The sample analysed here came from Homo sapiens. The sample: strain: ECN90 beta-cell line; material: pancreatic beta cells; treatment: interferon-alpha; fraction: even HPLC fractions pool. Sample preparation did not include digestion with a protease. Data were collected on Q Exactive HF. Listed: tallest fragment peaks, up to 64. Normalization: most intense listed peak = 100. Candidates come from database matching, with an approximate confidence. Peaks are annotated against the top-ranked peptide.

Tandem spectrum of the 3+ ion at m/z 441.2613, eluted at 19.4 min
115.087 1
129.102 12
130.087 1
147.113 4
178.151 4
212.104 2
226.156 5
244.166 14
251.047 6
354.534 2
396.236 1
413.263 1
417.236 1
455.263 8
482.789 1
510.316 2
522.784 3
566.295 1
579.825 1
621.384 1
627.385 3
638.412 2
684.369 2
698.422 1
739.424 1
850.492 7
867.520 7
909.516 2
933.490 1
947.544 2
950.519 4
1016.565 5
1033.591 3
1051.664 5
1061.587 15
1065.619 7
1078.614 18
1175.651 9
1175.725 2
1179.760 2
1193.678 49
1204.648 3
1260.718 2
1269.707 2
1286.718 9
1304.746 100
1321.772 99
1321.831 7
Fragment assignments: y1+ at 147.113; y2+ at 244.166; y4+ at 455.263; y6+ at 684.369; y8+ at 909.516; y9+ at 1065.619; y10+ at 1193.678; b3+ at 413.263; b4+ at 510.316; b5+ at 638.412; b7+ at 867.520; b8++ at 482.789; b9+ at 1078.614; y1-H2O+ at 129.102; y1-NH3+ at 130.087; y2-H2O+ at 226.156; y5-NH3+ at 566.295; b3-NH3+ at 396.236; b5-NH3+ at 621.384; b7-NH3+ at 850.492; b8-NH3+ at 947.544; b9-NH3+ at 1061.587; b10-NH3++ at 579.825; prec+ at 1321.772
Best hit: KQRPKTQPNPK (prob. 99%)
Calculated monoisotopic mass: 1320.7626 Da | Precursor mass error: -0.4 ppm | Matched intensity: 60% | Bonds covered: 9 of 10 | From protein: Zinc finger protein 512 (ZNF512, Q96ME7) | Location: 127-137 | Measured neutral mass: 1320.762 Da | Order taken from the database: T6-Q7